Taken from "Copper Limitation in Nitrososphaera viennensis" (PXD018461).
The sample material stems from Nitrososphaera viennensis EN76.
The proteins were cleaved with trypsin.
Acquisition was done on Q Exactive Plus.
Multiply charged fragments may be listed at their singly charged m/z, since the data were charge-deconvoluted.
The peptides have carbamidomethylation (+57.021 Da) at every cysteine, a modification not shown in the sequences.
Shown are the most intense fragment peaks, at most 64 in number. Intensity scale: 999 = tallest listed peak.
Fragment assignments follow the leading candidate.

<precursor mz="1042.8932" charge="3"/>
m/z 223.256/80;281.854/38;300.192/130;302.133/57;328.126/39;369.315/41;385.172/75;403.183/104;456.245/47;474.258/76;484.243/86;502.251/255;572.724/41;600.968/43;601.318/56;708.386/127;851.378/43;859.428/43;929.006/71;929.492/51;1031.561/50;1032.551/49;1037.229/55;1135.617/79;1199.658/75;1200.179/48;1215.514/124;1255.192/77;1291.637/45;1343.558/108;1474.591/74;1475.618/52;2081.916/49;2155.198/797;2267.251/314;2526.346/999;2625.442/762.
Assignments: 1031.561 (y(10)+) | 708.386 (y(13)++ +RDL) | 929.006 (y(17)++) | 2155.198 (y(20)+ +GLK) | 2526.346 (y(23)+ +EEL) | 2625.442 (y(24)+ +V) | 302.133 (b(3)+ +VSD) | 502.251 (b(5)+ +SL) | 601.318 (b(6)+ +V) | 484.243 (b(5)-H2O+) | 474.258 (a(5)+) | 1037.229 (p-NH3+++) | 300.192 (int. SLV) | 403.183 (int. SDSL)
First choice: VSDSLVEELGLKNVLDRDLATLSGGELQR [fairly confident]
Explained intensity: 69%; Backbone bonds with an ion: 7 of 28; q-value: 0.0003; Source protein: ABC transporter-related RNase L inhibitor (NVIE_017610, A0A060HHF1); Position in protein: 200-228; Precursor neutral mass: 3125.658 Da